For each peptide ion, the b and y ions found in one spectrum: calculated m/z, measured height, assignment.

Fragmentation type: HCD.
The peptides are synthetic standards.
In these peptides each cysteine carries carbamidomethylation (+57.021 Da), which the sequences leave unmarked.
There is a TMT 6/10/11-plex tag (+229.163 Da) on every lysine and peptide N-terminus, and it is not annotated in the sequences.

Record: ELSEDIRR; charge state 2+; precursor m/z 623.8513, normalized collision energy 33
175.119 999 "y1"; 803.398 839 "b5"; 1072.584 470 "b7"
444.304 360 "y3"; 536.795 210 "b7(2+)"; 359.213 170 "b1"
559.331 160 "y4"; 472.297 90 "b2"; 916.482 90 "b6"
688.374 80 "y5"; 888.490 80 "y7"; 331.220 40 "y2"

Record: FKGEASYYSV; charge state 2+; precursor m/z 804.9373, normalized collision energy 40
539.818 999 "b6(2+)"; 496.302 490 "b5(2+)"; 621.350 260 "b7(2+)"
205.118 200 "y2"; 920.561 110 "b4"; 1078.630 110 "b6"
377.239 100 "b1"; 118.086 70 "y1"; 991.598 70 "b5"
702.882 50 "b8(2+)"; 734.497 40 "b2"; 1241.693 30 "b7"
746.398 20 "b9(2+)"; 791.518 20 "b3"; 368.182 10 "y3"

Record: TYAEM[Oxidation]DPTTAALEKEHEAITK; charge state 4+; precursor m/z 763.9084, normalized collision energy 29
956.423 999 "b6"; 864.009 679 "y11(2+)"; 899.527 599 "y12(2+)"
950.051 599 "y13(2+)"; 376.276 569 "y1"; 694.361 529 "b4"
828.490 509 "y10(2+)"; 661.445 500 "y4"; 477.323 470 "y2"
699.737 430 "y15(3+)"; 771.948 340 "y9(2+)"; 1049.101 330 "y15(2+)"
1000.575 320 "y14(2+)"; 565.318 300 "b3"; 790.487 300 "y5"
590.407 220 "y3"; 707.427 210 "y8(2+)"; 927.546 200 "y6"
633.703 170 "y13(3+)"; 798.063 170 "b17(3+)"; 841.396 170 "b5"
494.281 160 "b2"; 1063.540 160 "b15(2+)"; 821.742 110 "b18(3+)"
1056.589 100 "y7"; 576.342 90 "y11(3+)"; 1154.524 90 "b8"
331.218 80 "b1"; 600.021 80 "y12(3+)"; 464.277 70 "y6(2+)"

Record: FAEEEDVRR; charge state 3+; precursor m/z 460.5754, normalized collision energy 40
215.648 999 "y3(2+)"; 175.119 529 "y1"; 448.276 310 "b2"
577.318 300 "b3"; 377.239 290 "b1"; 706.361 130 "b4"
950.430 120 "b6"; 273.161 80 "y4(2+)"; 502.244 80 "y8(2+)"
337.683 60 "y5(2+)"; 402.204 50 "y6(2+)"; 430.288 50 "y3"
835.404 40 "b5"; 166.114 30 "y2(2+)"; 466.725 20 "y7(2+)"
545.315 20 "y4"; 932.443 20 "y7"; 1003.480 20 "y8"
331.220 10 "y2"; 674.358 10 "y5"; 803.401 10 "y6"
1049.499 10 "b7"

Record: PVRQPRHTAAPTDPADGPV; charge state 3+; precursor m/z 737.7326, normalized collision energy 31
828.960 999 "b13(2+)"; 215.139 320 "y2"; 999.029 310 "b17(2+)"
970.519 280 "b16(2+)"; 555.277 230 "y6"; 913.005 130 "b15(2+)"
272.160 120 "y3"; 672.397 60 "b10(2+)"; 387.187 30 "y4"
636.878 20 "b9(2+)"; 771.447 20 "b12(2+)"

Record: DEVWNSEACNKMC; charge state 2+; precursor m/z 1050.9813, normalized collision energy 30
474.240 999 "b2"; 345.197 969 "b1"; 573.308 909 "b3"
896.440 679 "b11(2+)"; 961.961 659 "b12(2+)"; 1012.458 450 "y6"
1342.575 370 "y9"; 1528.654 350 "y10"; 759.387 330 "b4"
1089.505 330 "b7"; 873.430 310 "b5"; 1228.532 240 "y8"
667.347 220 "y3"; 941.420 210 "y5"; 781.390 200 "y4"
960.462 180 "b6"; 1141.500 150 "y7"; 1160.542 130 "b8"
1756.765 110 "y12"; 179.048 100 "y1"; 1320.573 90 "b9"
1627.723 90 "y11"

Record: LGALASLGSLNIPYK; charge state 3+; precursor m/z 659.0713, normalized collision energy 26
636.392 999 "y3"; 318.700 210 "y3(2+)"; 863.519 70 "y5"
999.604 70 "b9"; 376.276 60 "y1"; 539.339 60 "y2"
742.466 60 "b6"; 912.572 50 "b8"; 655.434 40 "b5"
749.476 40 "y4"; 1226.731 40 "b11"; 584.397 30 "b4"
1339.815 30 "b12"

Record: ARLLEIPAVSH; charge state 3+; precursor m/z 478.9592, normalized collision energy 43
156.077 999 "y1"; 406.763 929 "b5(2+)"; 511.832 589 "b7(2+)"
812.519 450 "b5"; 463.305 350 "b6(2+)"; 547.350 260 "b8(2+)"
243.109 240 "y2"; 925.603 150 "b6"; 229.158 80 "b2(2+)"
342.242 70 "b4(2+)"; 1093.693 70 "b8"; 683.477 50 "b4"
457.308 40 "b2"; 285.700 20 "b3(2+)"; 301.207 20 "b1"
342.177 20 "y3"; 413.214 20 "y4"; 510.267 20 "y5"
570.393 20 "b3"; 1022.656 20 "b7"; 596.884 10 "b9(2+)"

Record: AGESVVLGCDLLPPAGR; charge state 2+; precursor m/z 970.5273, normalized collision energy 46
574.303 999 "b4"; 497.283 909 "y5"; 487.271 779 "b3"
673.372 729 "b5"; 175.119 490 "y1"; 301.207 460 "b1"
772.440 420 "b6"; 358.229 310 "b2"; 400.230 300 "y4"
723.451 290 "y7"; 232.140 150 "y2"; 885.524 100 "b7"
610.367 90 "y6"; 1217.603 90 "b10"; 303.178 50 "y3"
942.546 40 "b8"; 838.478 20 "y8"; 1055.530 20 "y10"
1168.614 20 "y11"; 1267.683 20 "y12"; 998.509 10 "y9"
1102.576 10 "b9"; 1453.783 10 "y14"

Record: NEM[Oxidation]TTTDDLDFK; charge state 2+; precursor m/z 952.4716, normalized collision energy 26
523.344 999 "y2"; 1381.599 460 "b10"; 751.455 360 "y4"
866.482 300 "y5"; 1153.488 240 "b8"; 1038.461 210 "b7"
473.256 180 "b2"; 376.276 170 "y1"; 1183.604 110 "y8"
344.213 100 "b1"; 638.371 80 "y3"; 1284.652 80 "y9"
620.291 70 "b3"; 981.509 70 "y6"; 1082.557 70 "y7"
721.339 50 "b4"; 1431.688 50 "y10"; 822.386 40 "b5"
1266.572 40 "b9"; 923.434 30 "b6"; 1528.667 30 "b11"
1560.730 30 "y11"

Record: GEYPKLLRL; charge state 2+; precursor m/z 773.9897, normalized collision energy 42
416.234 999 "b2"; 579.298 549 "b3"; 1131.745 320 "y7"
287.192 290 "b1"; 517.308 290 "b5(2+)"; 968.682 290 "y6"
573.850 270 "b6(2+)"; 288.203 200 "y2"; 630.392 200 "b7(2+)"
1260.788 180 "y8"; 401.287 160 "y3"; 708.442 130 "b8(2+)"
566.376 100 "y7(2+)"; 630.898 100 "y8(2+)"; 484.845 90 "y6(2+)"
514.371 80 "y4"; 1033.608 80 "b5"; 676.350 60 "b4"
871.629 30 "y5"; 1146.692 30 "b6"

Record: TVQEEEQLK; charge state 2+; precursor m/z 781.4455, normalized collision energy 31
376.276 999 "y1"; 430.286 819 "b2"; 331.218 719 "b1"
1132.605 669 "y7"; 1186.615 609 "b8"; 746.461 599 "y4"
1231.673 589 "y8"; 617.418 569 "y3"; 687.387 529 "b4"
875.504 509 "y5"; 1073.531 509 "b7"; 558.345 500 "b3"
945.473 500 "b6"; 816.430 460 "b5"; 1004.546 430 "y6"
489.360 420 "y2"